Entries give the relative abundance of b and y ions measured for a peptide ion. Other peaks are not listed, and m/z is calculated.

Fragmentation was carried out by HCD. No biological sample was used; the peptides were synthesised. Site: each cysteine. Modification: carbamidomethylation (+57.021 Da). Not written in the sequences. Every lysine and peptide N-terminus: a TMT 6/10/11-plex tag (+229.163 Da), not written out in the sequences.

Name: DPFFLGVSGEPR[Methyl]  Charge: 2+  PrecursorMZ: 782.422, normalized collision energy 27
189.135 = 4.0 = y1
286.187 = 100.0 = y2
345.197 = 91.0 = b1
442.250 = 2.0 = b2
472.251 = 2.0 = y4
559.283 = 5.0 = y5
589.318 = 6.0 = b3
610.327 = 3.0 = y11^2
658.352 = 1.0 = y6
715.373 = 11.0 = y7
736.387 = 10.0 = b4
828.457 = 7.0 = y8
849.471 = 10.0 = b5
906.492 = 3.0 = b6
975.526 = 4.0 = y9
1005.561 = 6.0 = b7
1092.593 = 2.0 = b8
1219.647 = 31.0 = y11
1278.657 = 34.0 = b10

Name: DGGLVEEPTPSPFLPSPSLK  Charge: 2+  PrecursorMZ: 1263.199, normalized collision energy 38
345.197 = 91.0 = b1
376.276 = 38.0 = y1
402.219 = 5.0 = b2
459.240 = 7.0 = b3
489.360 = 11.0 = y2
572.324 = 29.0 = b4
576.392 = 2.0 = y3
671.393 = 27.0 = b5
673.445 = 62.0 = y4
760.477 = 8.0 = y5
800.435 = 32.0 = b6
857.529 = 100.0 = y6
929.478 = 49.0 = b7
970.613 = 13.0 = y7
1026.531 = 6.0 = b8
1117.682 = 1.0 = y8
1127.578 = 15.0 = b9
1214.735 = 17.0 = y9
1301.767 = 1.0 = y10
1311.663 = 6.0 = b11
1398.819 = 10.0 = y11
1555.784 = 3.0 = b13
1596.920 = 2.0 = y13
1668.868 = 2.0 = b14

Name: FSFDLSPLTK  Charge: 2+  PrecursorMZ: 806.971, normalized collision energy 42
376.276 = 64.0 = y1
377.239 = 58.0 = b1
464.271 = 36.0 = b2
477.323 = 46.0 = y2
590.407 = 7.0 = y3
611.339 = 10.0 = b3
687.460 = 57.0 = y4
726.366 = 100.0 = b4
774.492 = 19.0 = y5
839.450 = 20.0 = b5
887.576 = 10.0 = y6
926.482 = 23.0 = b6
1002.603 = 3.0 = y7
1023.535 = 1.0 = b7
1136.619 = 3.0 = b8
1149.672 = 2.0 = y8
1236.704 = 3.0 = y9
1237.667 = 3.0 = b9

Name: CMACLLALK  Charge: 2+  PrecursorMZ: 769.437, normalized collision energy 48
376.276 = 69.0 = y1
390.201 = 100.0 = b1
489.360 = 26.0 = y2
521.241 = 53.0 = b2
560.397 = 22.0 = y3
592.278 = 52.0 = b3
673.481 = 12.0 = y4
752.309 = 85.0 = b4
865.393 = 35.0 = b5
978.477 = 8.0 = b6

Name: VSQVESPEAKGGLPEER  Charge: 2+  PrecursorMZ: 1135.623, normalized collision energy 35
175.119 = 62.0 = y1
304.162 = 61.0 = y2
329.239 = 92.0 = b1
416.271 = 50.0 = b2
530.257 = 66.0 = y4
544.329 = 95.0 = b3
593.343 = 17.0 = y9^2
643.398 = 54.0 = b4
700.362 = 13.0 = y6
706.391 = 20.0 = y11^2
749.907 = 26.0 = y12^2
757.384 = 43.0 = y7
772.440 = 100.0 = b5
814.456 = 22.0 = b12^2
859.472 = 61.0 = b6
863.962 = 14.0 = y14^2
870.998 = 33.0 = b13^2
927.992 = 8.0 = y15^2
971.508 = 34.0 = y16^2
984.046 = 11.0 = b15^2
1048.567 = 27.0 = b16^2
1085.568 = 33.0 = b8
1114.642 = 29.0 = y8
1156.605 = 16.0 = b9
1185.679 = 64.0 = y9
1314.721 = 9.0 = y10
1411.774 = 67.0 = y11
1498.806 = 56.0 = y12
1627.849 = 45.0 = y13
1726.917 = 14.0 = y14
1740.990 = 10.0 = b13
1942.008 = 18.0 = y16